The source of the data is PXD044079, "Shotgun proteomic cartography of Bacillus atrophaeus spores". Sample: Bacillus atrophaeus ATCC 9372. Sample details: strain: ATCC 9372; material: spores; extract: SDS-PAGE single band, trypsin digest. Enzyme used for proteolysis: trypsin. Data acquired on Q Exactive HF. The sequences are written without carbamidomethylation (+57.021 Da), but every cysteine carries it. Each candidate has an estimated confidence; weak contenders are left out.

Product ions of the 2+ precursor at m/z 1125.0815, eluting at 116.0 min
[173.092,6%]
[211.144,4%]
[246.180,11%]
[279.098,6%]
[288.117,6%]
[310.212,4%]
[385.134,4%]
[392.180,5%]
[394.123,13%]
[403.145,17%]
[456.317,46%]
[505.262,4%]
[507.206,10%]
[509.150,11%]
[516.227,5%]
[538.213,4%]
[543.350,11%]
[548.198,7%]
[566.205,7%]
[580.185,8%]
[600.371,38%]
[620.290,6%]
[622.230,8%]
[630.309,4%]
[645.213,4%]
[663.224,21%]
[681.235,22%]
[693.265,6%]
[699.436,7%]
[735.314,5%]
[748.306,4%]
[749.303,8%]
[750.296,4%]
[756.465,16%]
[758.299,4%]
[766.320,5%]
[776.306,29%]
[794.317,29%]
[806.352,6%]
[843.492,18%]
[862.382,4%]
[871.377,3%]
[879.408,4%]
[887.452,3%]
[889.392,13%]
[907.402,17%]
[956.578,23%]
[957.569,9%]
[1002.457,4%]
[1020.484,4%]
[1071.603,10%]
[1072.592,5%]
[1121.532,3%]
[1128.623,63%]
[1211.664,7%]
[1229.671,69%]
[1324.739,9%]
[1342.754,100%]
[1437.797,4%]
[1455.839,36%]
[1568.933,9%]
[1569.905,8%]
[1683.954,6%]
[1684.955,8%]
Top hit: TADDYDLILTGDLSGVGSPIVK [99%]
Chemical formula: C99H161N23O36 | Error: +0.4 ppm | Backbone bonds with an ion: 18 of 21 | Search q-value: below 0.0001 | Order not fixed by the main ion series: T1-A2, P19-I20, V21-K22
Ion assignments: 173.09 = b(2), 211.14 = int(PI), 246.18 = y(2), 279.10 = int(DY), 288.12 = b(3), 310.21 = int(PIV), 385.13 = b(4)-H2O, 392.18 = int(YDL), 394.12 = int(DDY), 403.15 = b(4), 456.32 = y(4), 505.26 = int(YDLI), 507.21 = int(DYDL), 509.15 = int(DDYD), 538.21 = a(5), 543.35 = y(5), 548.20 = b(5)-H2O, 566.21 = b(5), 600.37 = y(6), 663.22 = b(6)-H2O, 681.24 = b(6), 699.44 = y(7), 756.47 = y(8), 766.32 = a(7), 776.31 = b(7)-H2O, 794.32 = b(7), 843.49 = y(9), 879.41 = a(8), 889.39 = b(8)-H2O, 907.40 = b(8), 956.58 = y(10), 1020.48 = b(9), 1071.60 = y(11), 1121.53 = b(10), 1128.62 = y(12), 1211.66 = y(13)-H2O, 1229.67 = y(13), 1324.74 = y(14)-H2O, 1342.75 = y(14), 1455.84 = y(15), 1568.93 = y(16), 1683.95 = y(17), 1684.96 = y(17) isotope